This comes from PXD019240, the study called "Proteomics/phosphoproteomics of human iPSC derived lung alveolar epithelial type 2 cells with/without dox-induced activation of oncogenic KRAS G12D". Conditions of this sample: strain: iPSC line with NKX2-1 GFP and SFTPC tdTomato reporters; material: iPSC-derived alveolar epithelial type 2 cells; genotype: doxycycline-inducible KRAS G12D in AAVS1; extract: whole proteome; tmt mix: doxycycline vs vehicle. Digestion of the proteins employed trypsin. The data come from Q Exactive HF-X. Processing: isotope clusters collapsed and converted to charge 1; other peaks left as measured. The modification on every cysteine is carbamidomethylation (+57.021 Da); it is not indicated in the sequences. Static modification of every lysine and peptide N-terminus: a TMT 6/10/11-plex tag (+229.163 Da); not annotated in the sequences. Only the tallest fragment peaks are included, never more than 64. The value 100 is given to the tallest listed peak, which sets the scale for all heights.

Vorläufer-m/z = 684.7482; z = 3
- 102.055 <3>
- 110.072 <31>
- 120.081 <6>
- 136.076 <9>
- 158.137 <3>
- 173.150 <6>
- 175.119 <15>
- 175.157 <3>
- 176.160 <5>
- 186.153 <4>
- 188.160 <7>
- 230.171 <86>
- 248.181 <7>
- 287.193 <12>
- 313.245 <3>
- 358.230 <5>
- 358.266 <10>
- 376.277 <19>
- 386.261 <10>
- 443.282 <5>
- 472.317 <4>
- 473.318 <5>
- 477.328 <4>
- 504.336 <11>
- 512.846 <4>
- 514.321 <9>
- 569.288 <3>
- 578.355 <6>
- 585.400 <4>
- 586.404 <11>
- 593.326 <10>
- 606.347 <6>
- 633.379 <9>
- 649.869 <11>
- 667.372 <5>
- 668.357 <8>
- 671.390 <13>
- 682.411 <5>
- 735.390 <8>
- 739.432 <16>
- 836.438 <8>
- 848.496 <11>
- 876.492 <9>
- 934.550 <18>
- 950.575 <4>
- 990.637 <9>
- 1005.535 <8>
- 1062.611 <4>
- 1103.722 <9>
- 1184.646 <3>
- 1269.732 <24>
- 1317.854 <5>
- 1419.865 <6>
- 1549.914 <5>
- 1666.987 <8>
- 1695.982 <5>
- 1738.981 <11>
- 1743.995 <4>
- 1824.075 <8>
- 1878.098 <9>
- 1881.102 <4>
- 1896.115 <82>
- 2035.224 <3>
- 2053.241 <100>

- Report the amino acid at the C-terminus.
  K = lysine.

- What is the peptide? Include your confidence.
    GVGYETILKEQK - 99%

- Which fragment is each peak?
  {"immonium E": 102.055, "immonium Y": 136.076, "intact tag": 230.171, "b1": 287.193, "a2": 358.266, "y1": 376.277, "b2": 386.261, "b3": 443.282, "y2": 504.336, "a4": 578.355, "b4": 606.347, "y3": 633.379, "b5": 735.390, "b6": 836.438, "y4": 990.637, "b8": 1062.611, "y5": 1103.722, "y7": 1317.854, "b9": 1419.865, "y10": 1666.987}

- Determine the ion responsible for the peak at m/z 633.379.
  Peak m/z 633.379 -> y3: the last 3 residues (EQK), charge 1+.

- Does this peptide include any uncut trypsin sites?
  Count: 1. Location: after K9.

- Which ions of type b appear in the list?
  b1, b2, b3, b4, b5, b6, b8 and b9.

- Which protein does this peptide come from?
  G-protein coupled receptor family C group 5 member C (GPRC5C, Q9NQ84), residues 321 to 332.